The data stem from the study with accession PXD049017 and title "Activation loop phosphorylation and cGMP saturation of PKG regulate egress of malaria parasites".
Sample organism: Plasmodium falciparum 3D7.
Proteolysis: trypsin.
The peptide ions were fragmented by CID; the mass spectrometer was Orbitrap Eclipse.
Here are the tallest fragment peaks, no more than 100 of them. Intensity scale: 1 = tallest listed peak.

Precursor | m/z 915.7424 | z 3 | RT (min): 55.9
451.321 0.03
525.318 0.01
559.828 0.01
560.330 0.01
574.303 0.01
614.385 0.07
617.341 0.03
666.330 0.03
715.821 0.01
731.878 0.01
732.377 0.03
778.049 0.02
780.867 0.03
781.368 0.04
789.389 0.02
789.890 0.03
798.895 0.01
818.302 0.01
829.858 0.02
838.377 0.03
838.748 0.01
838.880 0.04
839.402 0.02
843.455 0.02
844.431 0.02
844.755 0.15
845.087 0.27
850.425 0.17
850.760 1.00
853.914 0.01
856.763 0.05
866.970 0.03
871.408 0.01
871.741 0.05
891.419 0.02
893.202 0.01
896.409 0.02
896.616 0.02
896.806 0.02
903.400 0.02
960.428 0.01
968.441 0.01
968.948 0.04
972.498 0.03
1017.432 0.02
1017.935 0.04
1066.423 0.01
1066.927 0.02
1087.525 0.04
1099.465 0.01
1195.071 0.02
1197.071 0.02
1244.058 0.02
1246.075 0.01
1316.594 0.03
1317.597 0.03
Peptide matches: {"[+304.2071]-S[+79.9663]K[+304.2071]NES[+79.9663]DNDDENDYK[+304.2071]": "90%"}
Mods: a TMTpro tag on the N-terminus, phosphorylation on S1, a TMTpro tag on K2, phosphorylation on S5 and a TMTpro tag on K14
Formula: C89[13C]21H174N22[15N]6O48P2
Monoisotopic mass: 2744.2037 Da
Precursor mass error: +0.6 ppm
Explained intensity: 20%
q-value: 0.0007
From protein: Kelch domain-containing protein, putative (PF3D7_1468100, Q8IKF6)
Precursor neutral mass: 2744.205 Da
Identified fragments:
m/z 614.385: y2
m/z 838.880: b9-H3PO4^2 iso1
m/z 1087.525: y6
m/z 781.368: b8-H3PO4^2 iso1
m/z 1017.935: b12-H3PO4^2 iso1
m/z 1317.597: y8 iso1
m/z 972.498: y5
m/z 838.377: b9-H3PO4^2
m/z 666.330: b6-H3PO4^2
m/z 451.321: y1
m/z 780.867: b8-H3PO4^2
m/z 1316.594: y8
m/z 829.858: b8^2
m/z 843.455: y4
m/z 1066.927: b12^2 iso1
m/z 1017.432: b12-H3PO4^2
m/z 1066.423: b12^2
m/z 574.303: b4^2
m/z 525.318: b4-H3PO4^2